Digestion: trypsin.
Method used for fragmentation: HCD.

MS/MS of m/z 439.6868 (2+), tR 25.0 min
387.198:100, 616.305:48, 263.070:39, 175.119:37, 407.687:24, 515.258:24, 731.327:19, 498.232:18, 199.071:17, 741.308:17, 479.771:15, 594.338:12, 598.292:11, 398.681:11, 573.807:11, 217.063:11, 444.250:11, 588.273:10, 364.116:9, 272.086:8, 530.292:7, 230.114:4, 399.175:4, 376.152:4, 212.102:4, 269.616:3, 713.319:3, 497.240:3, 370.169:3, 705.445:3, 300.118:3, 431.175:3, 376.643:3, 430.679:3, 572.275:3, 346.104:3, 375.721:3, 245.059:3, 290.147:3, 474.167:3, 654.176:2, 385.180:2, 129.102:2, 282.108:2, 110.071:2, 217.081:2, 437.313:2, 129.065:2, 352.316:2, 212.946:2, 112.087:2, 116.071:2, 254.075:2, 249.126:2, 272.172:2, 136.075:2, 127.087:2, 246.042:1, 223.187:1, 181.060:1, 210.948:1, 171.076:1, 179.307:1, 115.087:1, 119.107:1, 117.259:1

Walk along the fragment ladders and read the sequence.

Precursor record: m/z 439.6868 | charge 2+ | neutral mass 877.359 Da.

y ions: C-terminus first, starting mass water plus a proton (19.018):
y1 175.119: +156.101 = R
y2 290.147: +115.028 = D
y3 387.198: +97.051 = P
y4 515.258: +128.060 = Q
y5 616.305: +101.047 = T
y6 731.327: +115.022 = D
Last y ion to whole peptide (MH+): 147.04 = M(+15.99)

b series read N-terminus first; origin at a proton (1.007):
b2 263.070: +262.063 = perhaps D + M(+15.99), or M + M (order unknown)
b3 364.116: +101.046 = T

The matching peptide is M(ox)DTQPDR; 877.360 Da is its calculated mass.

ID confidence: 0.99
Peak labels:
immonium R-NH3 112.087
y1 175.119
b2-CH4SO 199.071
int TQ-H2O 212.102
int DT 217.081
int TQ 230.114
b2-H2O 245.059
y4-H2O^2 249.126
b2 263.070
y2 290.147
b3-CH4SO 300.118
b3-H2O 346.104
b3 364.116
y3-NH3 370.169
y3 387.198
p-CH4SO^2 407.687
p-H2O^2 430.679
p-NH3^2 431.175
b4-H2O 474.167
y4-NH3 498.232
y4 515.258
y5-H2O 598.292
y5 616.305
y6-H2O 713.319
y6 731.327